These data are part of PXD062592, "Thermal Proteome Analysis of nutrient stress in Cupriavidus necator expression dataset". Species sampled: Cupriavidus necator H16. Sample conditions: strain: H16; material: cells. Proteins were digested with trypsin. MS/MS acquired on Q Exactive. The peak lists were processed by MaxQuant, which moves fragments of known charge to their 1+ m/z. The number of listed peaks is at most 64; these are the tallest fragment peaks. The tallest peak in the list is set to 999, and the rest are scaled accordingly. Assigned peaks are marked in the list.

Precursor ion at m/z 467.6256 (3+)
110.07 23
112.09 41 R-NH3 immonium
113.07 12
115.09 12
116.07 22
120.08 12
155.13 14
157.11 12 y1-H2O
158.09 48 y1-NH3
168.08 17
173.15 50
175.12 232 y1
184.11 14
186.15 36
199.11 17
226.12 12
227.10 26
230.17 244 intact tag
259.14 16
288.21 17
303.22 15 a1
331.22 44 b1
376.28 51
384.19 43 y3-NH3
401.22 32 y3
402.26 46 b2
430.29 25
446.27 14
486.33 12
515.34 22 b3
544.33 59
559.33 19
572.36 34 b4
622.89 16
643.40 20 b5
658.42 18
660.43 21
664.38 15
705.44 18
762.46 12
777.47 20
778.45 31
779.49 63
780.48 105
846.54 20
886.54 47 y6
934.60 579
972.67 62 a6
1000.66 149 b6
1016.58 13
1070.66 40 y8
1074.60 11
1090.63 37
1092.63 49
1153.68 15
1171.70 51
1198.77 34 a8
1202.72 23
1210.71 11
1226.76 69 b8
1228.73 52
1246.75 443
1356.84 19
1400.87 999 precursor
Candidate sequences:
- [TMT6plex]-TALGAK[TMT6plex]PER 99%
Formula: C56[13C]8H111N15[15N]2O17; Calculated mass: 1399.8553 Da; Precursor mass error: -0.2 ppm; Intensity explained: 51%; Observed mass: 1399.855 Da; Order not shown by the fragments: P7-E8